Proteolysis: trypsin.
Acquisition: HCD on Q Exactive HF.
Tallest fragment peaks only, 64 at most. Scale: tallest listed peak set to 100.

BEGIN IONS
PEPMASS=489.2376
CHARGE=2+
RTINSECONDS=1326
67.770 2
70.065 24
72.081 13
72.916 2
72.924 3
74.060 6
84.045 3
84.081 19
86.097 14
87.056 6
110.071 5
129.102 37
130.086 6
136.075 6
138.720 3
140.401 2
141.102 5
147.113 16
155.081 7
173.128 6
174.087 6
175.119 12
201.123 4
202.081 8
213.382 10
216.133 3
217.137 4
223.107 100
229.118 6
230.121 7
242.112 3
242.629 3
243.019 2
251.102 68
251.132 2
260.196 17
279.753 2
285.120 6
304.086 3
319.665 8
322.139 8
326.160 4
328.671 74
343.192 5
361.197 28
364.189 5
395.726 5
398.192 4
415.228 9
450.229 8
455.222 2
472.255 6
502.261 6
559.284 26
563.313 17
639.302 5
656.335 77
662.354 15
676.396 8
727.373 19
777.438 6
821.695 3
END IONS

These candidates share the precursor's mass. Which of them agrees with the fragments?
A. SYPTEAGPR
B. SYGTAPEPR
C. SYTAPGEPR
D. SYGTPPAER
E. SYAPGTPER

Option E.

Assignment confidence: near certain, 99%
Ion assignments:
imm(P): 70.065
imm(T): 74.060
imm(E-H2O): 84.045
imm(Y): 136.075
int PG: 155.081
y1: 175.119
a2: 223.107
y4-H2O++: 242.629
b2: 251.102
y6-H2O++: 319.665
b3: 322.139
y6++: 328.671
y7++: 364.189
y4: 502.261
y5: 559.284
y6: 656.335
y7: 727.373